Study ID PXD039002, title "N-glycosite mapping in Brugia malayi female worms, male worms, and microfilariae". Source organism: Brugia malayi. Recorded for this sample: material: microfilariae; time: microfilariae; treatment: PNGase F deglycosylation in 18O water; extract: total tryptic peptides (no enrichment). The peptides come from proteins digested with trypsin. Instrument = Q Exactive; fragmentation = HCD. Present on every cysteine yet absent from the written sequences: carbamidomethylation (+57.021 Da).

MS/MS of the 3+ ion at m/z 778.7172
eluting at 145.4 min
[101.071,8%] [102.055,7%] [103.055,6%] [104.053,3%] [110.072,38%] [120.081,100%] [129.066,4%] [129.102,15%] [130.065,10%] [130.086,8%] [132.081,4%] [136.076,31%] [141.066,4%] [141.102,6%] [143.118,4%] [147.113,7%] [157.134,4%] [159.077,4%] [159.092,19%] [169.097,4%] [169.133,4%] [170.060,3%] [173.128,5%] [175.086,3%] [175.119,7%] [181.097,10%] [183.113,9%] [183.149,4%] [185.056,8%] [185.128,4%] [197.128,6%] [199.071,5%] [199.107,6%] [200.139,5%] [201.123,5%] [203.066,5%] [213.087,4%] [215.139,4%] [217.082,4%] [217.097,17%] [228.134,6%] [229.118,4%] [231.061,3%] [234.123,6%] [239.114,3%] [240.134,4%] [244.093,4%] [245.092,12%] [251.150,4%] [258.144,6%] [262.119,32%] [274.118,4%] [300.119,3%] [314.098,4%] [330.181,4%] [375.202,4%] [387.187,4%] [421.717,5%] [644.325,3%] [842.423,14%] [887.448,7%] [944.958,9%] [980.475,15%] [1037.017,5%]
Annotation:
| m/z | ion |
|---|---|
| 147.113 | y1 +K |
| 887.448 | y15++ |
| 944.958 | y16++ +D |
| 980.475 | y17++ +A |
| 1037.017 | y18++ +I |
| 262.119 | b2 +FN |
| 375.202 | b3 +I |
| 129.102 | y1-H2O |
| 130.086 | y1-NH3 |
| 258.144 | y2-H2O |
| 387.187 | y3-H2O |
| 245.092 | b2-NH3 |
| 234.123 | a2 |
| 157.134 | internal-IA-CO |
| 185.128 | internal-IA |
| 197.128 | internal-TL-H2O |
| 200.139 | internal-NI-CO |
| 215.139 | internal-TL |
| 228.134 | internal-NI |
| 239.114 | internal-HT |
| 244.093 | internal-NE |
| 251.150 | internal-LH |
| 102.055 | immonium E |
| 110.072 | immonium H |
| 120.081 | immonium F |
| 159.092 | immonium W |
What it could be: {"FNIADGGFTELHTLWLNEEK": 0.90}
Molecular formula: C107H156N26O33
Mass error: -1.3 ppm
Matched intensity: 59%
Backbone bonds with an ion: 5 of 19
Source protein: Bm3633, isoform z (Bm3633, A0A1P6BYH3)
Position in protein: 1503-1522
Taxon: Brugia malayi
Neutral mass: 2333.130 Da